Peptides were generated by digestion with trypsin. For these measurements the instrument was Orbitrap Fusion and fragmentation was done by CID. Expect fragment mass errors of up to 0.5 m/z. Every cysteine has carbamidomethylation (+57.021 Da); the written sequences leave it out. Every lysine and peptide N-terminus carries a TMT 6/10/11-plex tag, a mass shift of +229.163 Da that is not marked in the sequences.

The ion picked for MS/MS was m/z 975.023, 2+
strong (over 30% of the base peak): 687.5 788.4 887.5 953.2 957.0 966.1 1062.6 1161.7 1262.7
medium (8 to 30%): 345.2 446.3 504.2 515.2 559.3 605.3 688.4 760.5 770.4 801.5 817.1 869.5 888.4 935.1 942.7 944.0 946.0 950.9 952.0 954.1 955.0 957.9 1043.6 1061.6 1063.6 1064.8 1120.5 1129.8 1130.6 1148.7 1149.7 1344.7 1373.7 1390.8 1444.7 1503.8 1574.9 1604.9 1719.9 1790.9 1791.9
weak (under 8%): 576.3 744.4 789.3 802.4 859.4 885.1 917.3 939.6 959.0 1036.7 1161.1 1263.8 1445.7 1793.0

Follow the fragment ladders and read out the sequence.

The 2+ precursor at m/z 975.023 corresponds to a neutral mass of 1948.031 Da.

Series: y; read from: C-terminus; start: water plus a proton (19.018):
y ion 504.2: +485.2 = tentatively K(+229.16) + Q, order unknown
y ion 605.3: +101.1 = T
y ion 801.5: +196.2 = tentatively P + V, order unknown
y ion 1062.6: +261.1 = tentatively C(+57.02) + T, or F + N, or M(+15.99) + N, order unknown
y ion 1161.7: +99.1 = V
y ion 1262.7: +101.0 = T
y ion 1390.8: +128.1 = Q
y ion 1503.8: +113.0 = L/I
y ion 1604.9: +101.1 = T
Remaining mass between the last y ion and MH+: 344.1 = D with the terminal +229.16

The b series is read from the N-terminus and starts from a proton (1.007):
b1 345.2: +344.2 = D with the terminal +229.16
b2 446.3: +101.1 = T
b3 559.3: +113.0 = L/I
b4 687.5: +128.2 = Q
b5 788.4: +100.9 = T
b6 887.5: +99.1 = V
b8 1061.6: +174.1 = possibly S + S
b9 1148.7: +87.1 = S
b11 1344.7: +196.0 = tentatively P + V, order unknown
b13 1574.9: +230.2 = tentatively D + D, or E + T, or M + V, order unknown
Delta (MH+ - H2O - last b): 356.1 = an unread stretch

The complement of y 504.2 lies 129.1 from b 1574.9: E

So far the sequence reads DTLQTV(174.1 Da)S(196.0 Da)TE(356.1 Da), with masses in place of the unread parts. L stands for leucine or isoleucine, which have the same mass.

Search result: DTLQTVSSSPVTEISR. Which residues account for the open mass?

Gap 174.1 -> SS (174.064)
Gap 196.0 -> PV (196.121)
Gap 356.1 -> ISR (356.217)
Whole peptide: calculated 1948.032 Da, measured 1948.031.

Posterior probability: 99%
Marked peaks: 345.2: b1; 446.3: b2; 504.2: y4; 559.3: b3; 605.3: y5; 687.5: b4; 688.4: b4 iso1; 760.5: a5; 770.4: b5-18; 788.4: b5; 789.3: b5 iso1; 801.5: y7; 802.4: y7 iso1; 859.4: a6; 869.5: b6-18; 887.5: b6; 966.1: prec-18(2+); 1043.6: b8-18; 1061.6: b8; 1062.6: y10; 1063.6: y10 iso1; 1130.6: b9-18; 1148.7: b9; 1149.7: b9 iso1; 1161.7: y11; 1262.7: y12; 1263.8: y12 iso1; 1344.7: b11; 1373.7: y13-17; 1390.8: y13; 1503.8: y14; 1574.9: b13; 1604.9: y15